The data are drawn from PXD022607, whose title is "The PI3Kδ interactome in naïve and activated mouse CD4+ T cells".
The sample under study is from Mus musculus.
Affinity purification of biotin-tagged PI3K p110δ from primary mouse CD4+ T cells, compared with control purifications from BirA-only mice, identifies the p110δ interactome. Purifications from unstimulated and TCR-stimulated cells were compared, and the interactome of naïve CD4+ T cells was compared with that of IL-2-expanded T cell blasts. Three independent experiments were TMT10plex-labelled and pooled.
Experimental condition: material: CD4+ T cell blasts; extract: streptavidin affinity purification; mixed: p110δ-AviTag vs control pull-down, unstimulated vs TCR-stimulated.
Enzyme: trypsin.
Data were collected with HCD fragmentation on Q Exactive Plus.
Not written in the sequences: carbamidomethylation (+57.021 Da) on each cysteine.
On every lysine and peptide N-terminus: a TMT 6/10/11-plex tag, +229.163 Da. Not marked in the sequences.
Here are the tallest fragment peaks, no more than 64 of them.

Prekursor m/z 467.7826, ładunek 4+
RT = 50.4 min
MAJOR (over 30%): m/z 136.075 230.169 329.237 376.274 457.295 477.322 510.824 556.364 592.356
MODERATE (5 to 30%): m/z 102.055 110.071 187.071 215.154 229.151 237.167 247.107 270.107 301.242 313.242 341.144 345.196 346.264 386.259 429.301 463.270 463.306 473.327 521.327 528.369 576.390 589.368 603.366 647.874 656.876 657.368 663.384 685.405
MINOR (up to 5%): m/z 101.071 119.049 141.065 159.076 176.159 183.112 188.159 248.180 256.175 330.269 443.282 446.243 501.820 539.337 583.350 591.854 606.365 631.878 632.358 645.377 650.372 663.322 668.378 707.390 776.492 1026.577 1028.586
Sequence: VQVEYKGETK
Est. probability: 99%
Chemical formula: C76[13C]12H145N16[15N]3O24
Monoisotopic mass: 1867.1023 Da
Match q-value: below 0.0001
Protein match: Heat shock cognate 71 kDa protein (Hspa8, P63017)
Protein positions: 103-112
Protein's organism: Mus musculus
Neutral mass: 1867.101 Da
Matched peaks: 101.071 -> Imm-Q, 102.055 -> Imm-E, 136.075 -> Imm-Y, 159.076 -> int(GE-CO), 187.071 -> int(GE), 230.169 -> cleaved tag, 301.242 -> a1, 329.237 -> b1, 376.274 -> y1, 429.301 -> a2, 457.295 -> b2, 477.322 -> y2, 501.820 -> y5-H2O(2+), 510.824 -> y5(2+), 521.327 -> int(YK), 528.369 -> a3, 539.337 -> b3-NH3, 556.364 -> b3, 583.350 -> y6-H2O(2+), 592.356 -> y6(2+), 603.366 -> b6(2+), 606.365 -> y3, 631.878 -> b7(2+), 632.358 -> int(EYK-H2O), 645.377 -> y4-H2O, 647.874 -> y7-H2O(2+), 650.372 -> int(EYK), 656.876 -> y7(2+), 663.384 -> y4, 668.378 -> b4-NH3, 685.405 -> b4, 707.390 -> int(EYKG)